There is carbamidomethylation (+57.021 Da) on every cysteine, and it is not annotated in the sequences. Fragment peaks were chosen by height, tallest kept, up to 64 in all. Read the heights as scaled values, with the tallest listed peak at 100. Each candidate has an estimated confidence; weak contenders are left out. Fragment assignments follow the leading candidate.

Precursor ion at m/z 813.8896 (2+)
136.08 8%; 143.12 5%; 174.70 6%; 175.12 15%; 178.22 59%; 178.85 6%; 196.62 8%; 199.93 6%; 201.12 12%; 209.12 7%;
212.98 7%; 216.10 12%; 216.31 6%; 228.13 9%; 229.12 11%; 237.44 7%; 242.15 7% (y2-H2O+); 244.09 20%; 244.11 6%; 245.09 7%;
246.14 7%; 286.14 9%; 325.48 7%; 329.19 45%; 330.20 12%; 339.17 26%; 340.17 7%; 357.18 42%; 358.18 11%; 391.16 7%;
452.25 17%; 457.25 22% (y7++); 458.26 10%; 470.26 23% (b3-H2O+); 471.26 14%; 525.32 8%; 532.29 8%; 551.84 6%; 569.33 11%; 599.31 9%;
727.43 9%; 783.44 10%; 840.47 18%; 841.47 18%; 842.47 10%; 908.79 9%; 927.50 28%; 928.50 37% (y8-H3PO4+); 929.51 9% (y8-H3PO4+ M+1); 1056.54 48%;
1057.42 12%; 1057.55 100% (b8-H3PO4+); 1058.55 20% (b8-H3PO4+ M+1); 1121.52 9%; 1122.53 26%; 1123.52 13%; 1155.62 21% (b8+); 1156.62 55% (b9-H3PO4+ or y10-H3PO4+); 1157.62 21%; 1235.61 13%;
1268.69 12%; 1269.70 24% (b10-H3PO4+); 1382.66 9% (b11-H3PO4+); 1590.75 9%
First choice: EY(ph)N(deam)ILT(ph)IFVIIK
Estimated probability: 90%
Competing matches: EY(ph)NILT(ph)IFVIIK via the M+1 peak [5%]
Chemical formula: C72H117N13O25P2; Precursor mass error: -6.9 ppm; Matched intensity: 31%; Neutral mass: 1625.765 Da

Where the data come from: This sample is of Plasmodium berghei anka origin. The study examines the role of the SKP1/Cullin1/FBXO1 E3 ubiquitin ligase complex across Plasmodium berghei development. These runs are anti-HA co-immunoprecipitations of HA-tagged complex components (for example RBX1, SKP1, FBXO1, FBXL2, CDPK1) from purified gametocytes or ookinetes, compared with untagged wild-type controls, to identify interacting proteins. Formaldehyde-fixed parasites lysed in RIPA, anti-HA magnetic bead immunoprecipitation, on-bead urea reduction/alkylation and trypsin digestion, C18 desalting; nanoLC-ESI-MS/MS DDA on Q Exactive Plus or Orbitrap Fusion Lumos, 90 min C18 gradient. Experimental condition: strain: ANKA; extract: anti-HA co-immunoprecipitation. Fragment masses are of low resolution, good to about 0.5 m/z.